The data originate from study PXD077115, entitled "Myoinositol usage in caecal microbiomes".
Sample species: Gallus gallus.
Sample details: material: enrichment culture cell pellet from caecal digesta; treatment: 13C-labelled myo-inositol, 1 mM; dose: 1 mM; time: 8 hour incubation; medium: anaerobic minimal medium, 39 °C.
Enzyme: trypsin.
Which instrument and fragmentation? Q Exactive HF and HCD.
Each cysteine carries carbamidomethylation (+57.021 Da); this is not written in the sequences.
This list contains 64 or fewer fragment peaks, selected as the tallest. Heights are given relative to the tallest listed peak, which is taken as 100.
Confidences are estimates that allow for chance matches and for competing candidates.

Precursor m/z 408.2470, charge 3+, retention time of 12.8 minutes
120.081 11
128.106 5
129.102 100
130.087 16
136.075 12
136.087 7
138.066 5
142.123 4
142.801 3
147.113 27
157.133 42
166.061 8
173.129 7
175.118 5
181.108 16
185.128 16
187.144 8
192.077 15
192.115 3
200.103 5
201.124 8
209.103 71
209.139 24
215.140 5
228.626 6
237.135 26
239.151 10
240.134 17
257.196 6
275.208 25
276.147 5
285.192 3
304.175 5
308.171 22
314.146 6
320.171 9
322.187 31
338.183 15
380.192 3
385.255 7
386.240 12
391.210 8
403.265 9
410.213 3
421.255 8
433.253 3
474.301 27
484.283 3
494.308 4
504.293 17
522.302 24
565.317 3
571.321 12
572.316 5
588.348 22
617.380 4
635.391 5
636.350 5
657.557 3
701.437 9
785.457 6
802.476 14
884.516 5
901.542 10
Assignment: IAHVTLNAQKK [firm]
Calculated mass: 1221.7194 Da | Error: -0.2 ppm | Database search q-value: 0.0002 | Protein: Meprin A subunit (MEP1A, A0A8V0XT72)
Matched peaks:
ion	m/z
y1-18	129.102
y1-17	130.087
y1	147.113
a2	157.133
int VT-28	173.129
int AH-28	181.108
b2	185.128
int TL-28	187.144
int AQ	200.103
int VT	201.124
int AH	209.103
int HV-28	209.139
int TL	215.140
int HV	237.135
y2-18	257.196
y2	275.208
b3-18	304.175
int AHV	308.171
int NAQ	314.146
int HVT-18	320.171
b3	322.187
int HVT	338.183
y3-18	385.255
y3-17	386.240
y3	403.265
b4	421.255
y4	474.301
a5	494.308
b5-18	504.293
b5	522.302
y5-17	571.321
y5	588.348
b6-18	617.380
b6	635.391
y6	701.437
y7-17	785.457
y7	802.476
y8-17	884.516
y8	901.542